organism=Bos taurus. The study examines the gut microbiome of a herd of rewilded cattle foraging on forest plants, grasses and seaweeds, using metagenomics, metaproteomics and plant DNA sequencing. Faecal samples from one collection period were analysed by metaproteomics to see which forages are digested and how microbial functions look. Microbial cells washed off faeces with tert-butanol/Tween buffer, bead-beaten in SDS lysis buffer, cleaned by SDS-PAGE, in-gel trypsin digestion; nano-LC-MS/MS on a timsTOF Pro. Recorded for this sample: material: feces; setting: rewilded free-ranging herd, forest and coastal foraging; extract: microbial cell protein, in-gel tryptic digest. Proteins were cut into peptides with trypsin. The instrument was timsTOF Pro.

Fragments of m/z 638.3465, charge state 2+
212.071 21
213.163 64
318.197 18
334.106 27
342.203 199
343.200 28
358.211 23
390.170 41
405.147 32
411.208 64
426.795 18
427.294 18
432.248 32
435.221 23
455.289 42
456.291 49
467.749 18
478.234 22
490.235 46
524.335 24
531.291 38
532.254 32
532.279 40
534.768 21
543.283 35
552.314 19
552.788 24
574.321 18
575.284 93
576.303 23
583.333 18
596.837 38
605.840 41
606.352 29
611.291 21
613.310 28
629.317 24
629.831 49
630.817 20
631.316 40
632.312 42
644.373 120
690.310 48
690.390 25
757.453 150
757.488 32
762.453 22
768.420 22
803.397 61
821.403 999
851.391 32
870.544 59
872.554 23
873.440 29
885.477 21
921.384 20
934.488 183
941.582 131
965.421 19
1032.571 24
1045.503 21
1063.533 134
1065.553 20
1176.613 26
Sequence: VLELPYEGKDL
Estimated confidence: confident, 99%
Other possibilities: none in contention
Mods: none; Calculated mass: 1274.6758 Da; Mass error: +2.1 ppm; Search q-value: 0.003; Protein: Leukocyte elastase inhibitor (SERPINB1, Q1JPB0); Position in protein: 215-225; Protein's organism: Bos taurus; Precursor neutral mass: 1274.678 Da; Order taken from the database: P5-E7, G8-L11
Fragment annotation: 213.163 (b2), 342.203 (b3), 390.170 (internal-PYE), 411.208 (y7^2+), 427.294 (a4), 432.248 (y4), 455.289 (b4), 467.749 (y8^2+), 478.234 (internal-YEGK), 532.279 (y9^2+), 543.283 (y5-H2O), 575.284 (internal-PYEGK), 629.831 (prec-NH3^2+), 690.310 (internal-PYEGKD), 803.397 (y7-H2O), 821.403 (y7), 934.488 (y8), 1063.533 (y9), 1176.613 (y10)